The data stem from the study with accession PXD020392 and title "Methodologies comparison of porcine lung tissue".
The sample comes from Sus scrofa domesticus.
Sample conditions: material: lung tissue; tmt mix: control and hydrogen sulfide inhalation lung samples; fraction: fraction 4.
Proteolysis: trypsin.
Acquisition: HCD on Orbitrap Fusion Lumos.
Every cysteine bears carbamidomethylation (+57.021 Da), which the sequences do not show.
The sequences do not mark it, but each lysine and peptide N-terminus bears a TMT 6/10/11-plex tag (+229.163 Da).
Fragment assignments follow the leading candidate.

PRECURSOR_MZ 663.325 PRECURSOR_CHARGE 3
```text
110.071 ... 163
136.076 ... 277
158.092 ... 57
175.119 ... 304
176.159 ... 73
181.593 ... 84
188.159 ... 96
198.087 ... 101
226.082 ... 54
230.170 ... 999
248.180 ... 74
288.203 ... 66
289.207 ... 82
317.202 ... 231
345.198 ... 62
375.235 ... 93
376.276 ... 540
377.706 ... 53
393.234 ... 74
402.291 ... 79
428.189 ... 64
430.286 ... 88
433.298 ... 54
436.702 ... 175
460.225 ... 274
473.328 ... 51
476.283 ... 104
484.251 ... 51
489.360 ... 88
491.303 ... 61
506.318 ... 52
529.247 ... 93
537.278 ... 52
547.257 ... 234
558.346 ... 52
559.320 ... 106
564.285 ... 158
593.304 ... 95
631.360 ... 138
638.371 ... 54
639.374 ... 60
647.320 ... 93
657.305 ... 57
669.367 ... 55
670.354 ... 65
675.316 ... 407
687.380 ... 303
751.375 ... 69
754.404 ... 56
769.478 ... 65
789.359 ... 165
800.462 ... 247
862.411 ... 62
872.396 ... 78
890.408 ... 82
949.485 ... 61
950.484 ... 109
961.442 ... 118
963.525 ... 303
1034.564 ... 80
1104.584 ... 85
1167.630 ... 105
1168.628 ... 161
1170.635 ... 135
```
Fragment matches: 230.170 is whole tag, 675.316 is b4, 175.119 is y1, 963.525 is y8-64, 687.380 is y6-64, 136.076 is imm(Y), 460.225 is b2, 800.462 is y7-64, 547.257 is b3, 317.202 is a1, 789.359 is b5, 961.442 is b7, 559.320 is y5-64, 476.283 is y4, 529.247 is b3-18, 375.235 is y3, 647.320 is a4, 890.408 is b6, 1034.564 is y9-64, 872.396 is b6-18, 751.375 is y6, 288.203 is y2, 862.411 is a6, 345.198 is b1, 158.092 is y1-17, 657.305 is b4-18
ID: DDSQNTAYLQM(+15.99)TSLR - 99%
Mods: oxidation on M11 | Molecular formula: C79[13C]4H135N22[15N]O31S | Calculated mass: 1986.9520 Da | Explained intensity: 58% | Bond coverage: 12 of 14 | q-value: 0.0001 | Measured neutral mass: 1986.953 Da